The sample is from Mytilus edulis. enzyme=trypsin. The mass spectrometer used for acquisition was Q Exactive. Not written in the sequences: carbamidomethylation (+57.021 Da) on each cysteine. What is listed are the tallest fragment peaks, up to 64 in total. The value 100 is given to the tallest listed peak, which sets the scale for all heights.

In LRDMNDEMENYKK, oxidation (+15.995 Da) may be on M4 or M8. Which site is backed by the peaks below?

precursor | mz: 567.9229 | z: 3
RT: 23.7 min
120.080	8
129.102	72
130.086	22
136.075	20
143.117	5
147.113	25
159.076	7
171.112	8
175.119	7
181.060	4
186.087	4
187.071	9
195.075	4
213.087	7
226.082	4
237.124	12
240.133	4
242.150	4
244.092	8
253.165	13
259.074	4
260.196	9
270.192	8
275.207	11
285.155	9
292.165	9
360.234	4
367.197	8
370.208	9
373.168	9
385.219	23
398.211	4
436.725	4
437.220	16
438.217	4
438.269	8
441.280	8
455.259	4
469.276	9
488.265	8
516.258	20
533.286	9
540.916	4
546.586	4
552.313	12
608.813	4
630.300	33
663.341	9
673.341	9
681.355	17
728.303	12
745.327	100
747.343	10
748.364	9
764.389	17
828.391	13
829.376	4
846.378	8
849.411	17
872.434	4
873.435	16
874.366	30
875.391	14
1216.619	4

M8 bears the modification, and the peptide is LRDMNDEM[+15.9949]ENYKK. The evidence from b5 at 630.300, b6 at 745.327 and b7 at 874.366 fits M8 and not M4.

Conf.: very strong
Peak assignments: 129.102 y1-H2O, 130.086 y1-NH3, 136.075 Imm-Y, 147.113 y1, 226.082 int EN-H2O, 244.092 int EN, 253.165 b2-NH3, 270.192 b2, 275.207 y2, 292.165 int YK, 373.168 b6²⁺, 385.219 b3, 438.269 y3, 488.265 a4, 516.258 b4, 546.586 precursor-CH4SO³⁺, 552.313 y4, 630.300 b5, 663.341 y5-H2O, 681.355 y5, 728.303 b6-NH3, 745.327 b6, 764.389 y6-CH4SO, 828.391 y6, 846.378 a7, 874.366 b7